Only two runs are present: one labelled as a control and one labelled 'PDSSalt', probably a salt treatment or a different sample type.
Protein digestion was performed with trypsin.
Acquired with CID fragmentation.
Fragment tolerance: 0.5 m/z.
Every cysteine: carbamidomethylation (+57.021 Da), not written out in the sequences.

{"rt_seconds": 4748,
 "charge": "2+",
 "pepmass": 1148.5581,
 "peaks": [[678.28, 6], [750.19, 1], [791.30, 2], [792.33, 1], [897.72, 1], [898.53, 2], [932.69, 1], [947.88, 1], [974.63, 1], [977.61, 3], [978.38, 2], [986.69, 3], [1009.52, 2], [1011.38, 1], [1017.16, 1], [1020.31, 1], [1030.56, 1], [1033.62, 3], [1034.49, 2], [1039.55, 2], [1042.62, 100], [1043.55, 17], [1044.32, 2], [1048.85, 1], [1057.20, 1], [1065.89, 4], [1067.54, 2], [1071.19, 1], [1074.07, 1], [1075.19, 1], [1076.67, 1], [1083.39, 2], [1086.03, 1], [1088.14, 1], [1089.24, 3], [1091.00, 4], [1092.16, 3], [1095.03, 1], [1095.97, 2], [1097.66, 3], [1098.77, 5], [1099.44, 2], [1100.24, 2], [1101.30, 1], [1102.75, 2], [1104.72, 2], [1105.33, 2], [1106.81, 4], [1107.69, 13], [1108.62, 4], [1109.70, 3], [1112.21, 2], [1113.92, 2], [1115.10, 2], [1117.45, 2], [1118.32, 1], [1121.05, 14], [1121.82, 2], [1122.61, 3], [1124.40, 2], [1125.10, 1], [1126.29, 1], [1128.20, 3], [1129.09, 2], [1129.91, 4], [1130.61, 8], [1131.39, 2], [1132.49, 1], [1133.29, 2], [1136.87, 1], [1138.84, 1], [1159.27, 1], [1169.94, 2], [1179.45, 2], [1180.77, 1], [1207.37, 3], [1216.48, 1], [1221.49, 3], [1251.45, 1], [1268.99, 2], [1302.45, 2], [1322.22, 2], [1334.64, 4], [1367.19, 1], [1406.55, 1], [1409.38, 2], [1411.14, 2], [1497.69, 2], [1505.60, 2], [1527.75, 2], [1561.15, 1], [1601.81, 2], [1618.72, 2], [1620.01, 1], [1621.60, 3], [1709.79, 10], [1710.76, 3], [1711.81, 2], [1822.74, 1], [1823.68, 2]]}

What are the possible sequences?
{"LVPYNPDYLDESVLWTESR": 0.99}

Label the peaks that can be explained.
m/z 678.28: y5
m/z 977.61: y8
m/z 1042.62: y17(2+)
m/z 1221.49: y10
m/z 1334.64: y11
m/z 1497.69: y12
m/z 1618.72: b14
m/z 1709.79: y14
m/z 1710.76: y14+i

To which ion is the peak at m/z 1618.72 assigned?
What appears at m/z 1618.72 is b14, namely the first 14 residues (LVPYNPDYLDESVL), charge 1+.

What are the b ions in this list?
b14.

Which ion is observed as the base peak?
You are looking at y17(2+) at m/z 1042.62, which corresponds to the last 17 residues (PYNPDYLDESVLWTESR), charge 2+.

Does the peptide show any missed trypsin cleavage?
There are none.